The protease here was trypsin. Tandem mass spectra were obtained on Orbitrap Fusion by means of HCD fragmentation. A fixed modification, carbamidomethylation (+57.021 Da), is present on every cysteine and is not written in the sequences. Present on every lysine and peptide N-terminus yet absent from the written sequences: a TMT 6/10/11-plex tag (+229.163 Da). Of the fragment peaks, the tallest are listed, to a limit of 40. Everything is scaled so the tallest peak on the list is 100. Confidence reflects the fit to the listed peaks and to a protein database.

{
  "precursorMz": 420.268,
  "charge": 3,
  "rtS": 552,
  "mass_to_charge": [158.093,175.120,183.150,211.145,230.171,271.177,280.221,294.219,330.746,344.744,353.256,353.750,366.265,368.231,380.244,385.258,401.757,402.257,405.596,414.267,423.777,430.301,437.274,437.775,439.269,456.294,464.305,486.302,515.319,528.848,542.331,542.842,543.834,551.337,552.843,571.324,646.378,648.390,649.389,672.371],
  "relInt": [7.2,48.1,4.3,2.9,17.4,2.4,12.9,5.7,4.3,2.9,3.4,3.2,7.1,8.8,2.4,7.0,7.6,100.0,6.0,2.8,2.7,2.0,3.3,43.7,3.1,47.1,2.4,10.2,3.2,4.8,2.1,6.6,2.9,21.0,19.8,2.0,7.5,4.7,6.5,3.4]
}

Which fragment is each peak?
y1 (175.120); y3 (385.258); y4 (456.294); y5 (571.324); y6 (672.371); b1++ (294.219); b2++ (344.744); b3++ (402.257); b4++ (437.775); b5++ (486.302); b6++ (542.842); y1-NH3 (158.093); y2-NH3 (271.177); y3-NH3 (368.231); y4-NH3 (439.269); parent-H2O+++ (414.267); internal PL-CO (183.150); internal PL (211.145); whole tag (230.171)

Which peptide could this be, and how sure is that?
{"KTDAPLR": "99%"}

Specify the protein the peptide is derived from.
Elongation factor Tu, chloroplastic (CHLRE_12g498600v5, A0A2K3D3E1), residues 293 to 299 (not unique: other genes encoding it, 2).

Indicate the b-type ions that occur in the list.
b1, b2, b3, b4, b5 and b6.